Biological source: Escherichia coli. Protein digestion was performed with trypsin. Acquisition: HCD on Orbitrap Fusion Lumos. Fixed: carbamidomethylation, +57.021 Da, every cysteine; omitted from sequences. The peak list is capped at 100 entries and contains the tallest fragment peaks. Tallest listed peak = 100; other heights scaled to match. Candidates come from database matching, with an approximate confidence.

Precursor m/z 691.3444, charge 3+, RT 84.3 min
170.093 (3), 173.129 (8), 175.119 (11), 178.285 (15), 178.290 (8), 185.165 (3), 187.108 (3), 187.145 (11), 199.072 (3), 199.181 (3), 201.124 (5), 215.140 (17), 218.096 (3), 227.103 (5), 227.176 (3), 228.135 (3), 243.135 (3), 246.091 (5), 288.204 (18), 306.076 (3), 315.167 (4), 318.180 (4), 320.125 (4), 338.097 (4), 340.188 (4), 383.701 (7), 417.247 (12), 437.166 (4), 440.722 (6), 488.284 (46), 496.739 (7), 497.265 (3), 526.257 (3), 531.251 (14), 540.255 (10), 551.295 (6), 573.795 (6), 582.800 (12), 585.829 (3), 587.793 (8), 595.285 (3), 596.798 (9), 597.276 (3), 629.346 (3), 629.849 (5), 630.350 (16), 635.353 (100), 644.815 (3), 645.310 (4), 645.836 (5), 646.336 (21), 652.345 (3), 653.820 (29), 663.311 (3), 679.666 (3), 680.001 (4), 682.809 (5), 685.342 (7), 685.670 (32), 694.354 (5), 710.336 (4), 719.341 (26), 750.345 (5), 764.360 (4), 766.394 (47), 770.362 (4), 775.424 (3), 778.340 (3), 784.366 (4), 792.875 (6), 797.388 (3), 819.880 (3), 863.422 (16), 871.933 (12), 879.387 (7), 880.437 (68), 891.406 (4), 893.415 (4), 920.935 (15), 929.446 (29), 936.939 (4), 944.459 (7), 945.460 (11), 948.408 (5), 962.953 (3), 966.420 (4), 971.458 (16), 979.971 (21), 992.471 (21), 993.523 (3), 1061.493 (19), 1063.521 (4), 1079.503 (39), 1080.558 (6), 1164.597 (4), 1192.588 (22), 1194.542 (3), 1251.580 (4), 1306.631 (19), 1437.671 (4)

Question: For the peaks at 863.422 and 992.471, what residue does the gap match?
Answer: The peaks are 129.049 apart, matching glutamate (E) with residue mass 129.043.

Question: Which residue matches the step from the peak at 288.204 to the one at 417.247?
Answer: For a gap of 129.043, the match is glutamate (E), with residue mass 129.043.

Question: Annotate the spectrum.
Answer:
* 175.119 = y1 +R
* 288.204 = y2 +L
* 417.247 = y3 +E
* 488.284 = y4 +A
* 635.353 = y5 +F
* 318.180 = y5++
* 766.394 = y6 +M
* 383.701 = y6++
* 880.437 = y7 +N
* 440.722 = y7++
* 993.523 = y8 +L
* 497.265 = y8++
* 1080.558 = y9 +S
* 871.933 = y14++
* 929.446 = y15++ +D
* 979.971 = y16++ +T
* 215.140 = b2 +IT
* 764.360 = b6
* 863.422 = b7 +V
* 992.471 = b8 +E
* 496.739 = b8++
* 1079.503 = b9 +S
* 540.255 = b9++
* 1192.588 = b10 +L
* 596.798 = b10++
* 1306.631 = b11 +N
* 653.820 = b11++
* 1437.671 = b12 +M
* 719.341 = b12++
* 792.875 = b13++ +F
* 1063.521 = y9-NH3
* 645.836 = y11-H2O++
* 920.935 = y15-NH3++
* 971.458 = y16-NH3++
* 1061.493 = b9-H2O
* 531.251 = b9-H2O++
* 587.793 = b10-H2O++
* 644.815 = b11-H2O++
* 645.310 = b11-NH3++
* 710.336 = b12-H2O++
* 784.366 = b13-NH3++
* 819.880 = b14-NH3++
* 187.145 = a2
* 1164.597 = a10
* 685.342 = parent-H2O+++
* 685.670 = parent-NH3+++
* 173.129 = int SL-CO
* 201.124 = int SL
* 218.096 = int NM-CO
* 228.135 = int LN
* 243.135 = int EL
* 246.091 = int NM
* 315.167 = int SLN

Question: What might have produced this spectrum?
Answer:
1. ITDYRDVESLNMFAELR	very strong

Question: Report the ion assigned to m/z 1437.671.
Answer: The ion observed at m/z 1437.671 is b12. It represents the first 12 residues (ITDYRDVESLNM), charge 1+.

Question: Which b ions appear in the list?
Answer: b2, b6, b7, b8, b9, b10, b11, b12 and b13.

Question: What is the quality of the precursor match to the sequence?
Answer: The m/z calculates to 691.3421, so the error is +3.3 ppm.

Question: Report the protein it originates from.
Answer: Trehalose-6-phosphate hydrolase (treC, P28904), residues 376 to 392.